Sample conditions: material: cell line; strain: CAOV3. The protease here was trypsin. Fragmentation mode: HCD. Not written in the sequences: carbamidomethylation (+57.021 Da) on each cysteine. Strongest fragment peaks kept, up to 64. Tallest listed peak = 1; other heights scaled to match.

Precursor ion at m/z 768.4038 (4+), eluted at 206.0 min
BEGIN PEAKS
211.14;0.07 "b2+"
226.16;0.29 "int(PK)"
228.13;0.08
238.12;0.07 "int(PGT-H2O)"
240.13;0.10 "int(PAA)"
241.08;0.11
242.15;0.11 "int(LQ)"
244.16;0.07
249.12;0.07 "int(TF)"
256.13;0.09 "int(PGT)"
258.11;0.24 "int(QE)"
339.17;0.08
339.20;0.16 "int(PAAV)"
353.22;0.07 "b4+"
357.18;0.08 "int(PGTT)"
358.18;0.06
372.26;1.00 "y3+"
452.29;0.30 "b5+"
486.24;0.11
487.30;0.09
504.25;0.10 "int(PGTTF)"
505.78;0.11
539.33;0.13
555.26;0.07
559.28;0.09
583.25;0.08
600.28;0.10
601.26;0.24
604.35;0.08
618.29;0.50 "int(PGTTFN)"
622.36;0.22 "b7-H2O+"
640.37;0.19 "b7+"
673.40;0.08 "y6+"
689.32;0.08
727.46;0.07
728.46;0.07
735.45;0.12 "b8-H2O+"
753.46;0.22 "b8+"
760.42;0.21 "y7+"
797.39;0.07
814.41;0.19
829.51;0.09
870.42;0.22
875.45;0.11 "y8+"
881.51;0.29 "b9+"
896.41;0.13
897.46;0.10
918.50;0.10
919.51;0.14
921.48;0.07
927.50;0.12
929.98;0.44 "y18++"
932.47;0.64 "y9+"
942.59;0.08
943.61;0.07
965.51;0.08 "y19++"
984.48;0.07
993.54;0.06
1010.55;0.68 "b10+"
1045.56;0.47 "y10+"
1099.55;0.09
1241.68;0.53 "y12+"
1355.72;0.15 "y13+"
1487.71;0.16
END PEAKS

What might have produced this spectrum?
LPAAVSTLQEMAPGTTFNPVIGDSSVDPKK
How sure: 98%

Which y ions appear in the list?
y3, y6, y7, y8, y9, y10, y12, y13, y18 and y19.

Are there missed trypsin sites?
No cut occurred after K29, so the count is 1.

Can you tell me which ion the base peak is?
Identity of m/z 372.26: y3+ - the last 3 residues (PKK), charge 1+.